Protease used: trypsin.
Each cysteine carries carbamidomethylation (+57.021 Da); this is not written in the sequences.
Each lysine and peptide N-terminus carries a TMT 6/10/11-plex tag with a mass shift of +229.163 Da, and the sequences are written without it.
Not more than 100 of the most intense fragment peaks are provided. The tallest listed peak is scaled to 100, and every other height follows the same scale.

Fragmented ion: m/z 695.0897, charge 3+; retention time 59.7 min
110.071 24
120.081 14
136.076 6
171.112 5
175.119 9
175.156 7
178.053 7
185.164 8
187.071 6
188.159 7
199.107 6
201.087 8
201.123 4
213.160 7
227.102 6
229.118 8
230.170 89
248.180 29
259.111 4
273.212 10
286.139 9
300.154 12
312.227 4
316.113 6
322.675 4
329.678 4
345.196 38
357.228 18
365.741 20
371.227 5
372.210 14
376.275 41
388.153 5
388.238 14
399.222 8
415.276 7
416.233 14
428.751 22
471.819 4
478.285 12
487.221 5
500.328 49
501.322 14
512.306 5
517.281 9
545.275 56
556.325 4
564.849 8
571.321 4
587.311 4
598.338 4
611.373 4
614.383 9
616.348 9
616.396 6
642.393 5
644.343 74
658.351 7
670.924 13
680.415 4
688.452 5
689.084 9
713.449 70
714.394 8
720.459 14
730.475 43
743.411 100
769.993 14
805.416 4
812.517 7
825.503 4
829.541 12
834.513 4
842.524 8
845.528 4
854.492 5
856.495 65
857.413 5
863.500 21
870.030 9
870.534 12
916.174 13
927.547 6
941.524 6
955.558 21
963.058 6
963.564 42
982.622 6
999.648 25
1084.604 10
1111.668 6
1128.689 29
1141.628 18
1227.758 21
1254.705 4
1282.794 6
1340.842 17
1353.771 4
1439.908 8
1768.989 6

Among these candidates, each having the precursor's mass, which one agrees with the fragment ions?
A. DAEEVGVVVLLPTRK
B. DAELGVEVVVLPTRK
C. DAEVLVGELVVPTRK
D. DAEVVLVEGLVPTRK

Option: D; peptide: DAEVVLVEGLVPTRK.

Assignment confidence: 0.99
Ion assignments: 376.28 is y1 | 730.48 is y4 | 365.74 is y4(2+) | 829.54 is y5 | 415.28 is y5(2+) | 471.82 is y6(2+) | 999.65 is y7 | 500.33 is y7(2+) | 1128.69 is y8 | 564.85 is y8(2+) | 1227.76 is y9 | 614.38 is y9(2+) | 1340.84 is y10 | 670.92 is y10(2+) | 1439.91 is y11 | 720.46 is y11(2+) | 769.99 is y12(2+) | 834.51 is y13(2+) | 870.03 is y14(2+) | 345.20 is b1 | 416.23 is b2 | 545.28 is b3 | 644.34 is b4 | 743.41 is b5 | 856.50 is b6 | 955.56 is b7 | 1084.60 is b8 | 1141.63 is b9 | 1254.71 is b10 | 1353.77 is b11 | 854.49 is b14(2+) | 616.40 is y3-17 | 713.45 is y4-17 | 357.23 is y4-17(2+) | 812.52 is y5-17 | 982.62 is y7-17 | 1111.67 is y8-17 | 825.50 is y13-18(2+) | 388.24 is a2 | 517.28 is a3 | 616.35 is a4 | 689.08 is p-18(3+) | 171.11 is GL internal | 185.16 is VL-28 internal | 187.07 is EG internal | 199.11 is PT internal | 201.09 is AE internal | 201.12 is EV-28 internal | 213.16 is VL internal | 229.12 is EV internal | 286.14 is VEG internal | 300.15 is AEV internal | 312.23 is VVL internal | 399.22 is AEVV internal | 230.17 is cleaved tag | 870.53 is y14(2+) 13C